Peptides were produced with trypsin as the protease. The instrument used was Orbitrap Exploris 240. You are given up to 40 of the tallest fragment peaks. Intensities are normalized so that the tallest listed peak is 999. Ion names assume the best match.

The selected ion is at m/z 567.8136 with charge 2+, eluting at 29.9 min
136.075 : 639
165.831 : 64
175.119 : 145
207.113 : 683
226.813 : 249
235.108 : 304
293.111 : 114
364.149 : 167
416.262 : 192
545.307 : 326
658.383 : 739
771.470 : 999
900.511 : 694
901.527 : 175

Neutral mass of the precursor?
Multiplying (m/z − 1.00728) by 2 gives a neutral mass of 1133.613 Da.

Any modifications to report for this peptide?
No, there is none to report.

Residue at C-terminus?
The residue is arginine (R).

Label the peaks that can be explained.
ion	m/z
y(6)	771.470
y(5)	658.383
y(7)	900.511
a(2)	207.113
imm. Y	136.075
y(4)	545.307
b(2)	235.108
y(3)	416.262
b(3)	364.149
y(1)	175.119
internal-YE	293.111

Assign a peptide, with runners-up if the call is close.
AYELLEQLR
How sure: 99%

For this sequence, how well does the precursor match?
The calculated m/z equals 567.8113; accordingly, the error equals +4.0 ppm.

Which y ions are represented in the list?
y1, y3, y4, y5, y6 and y7.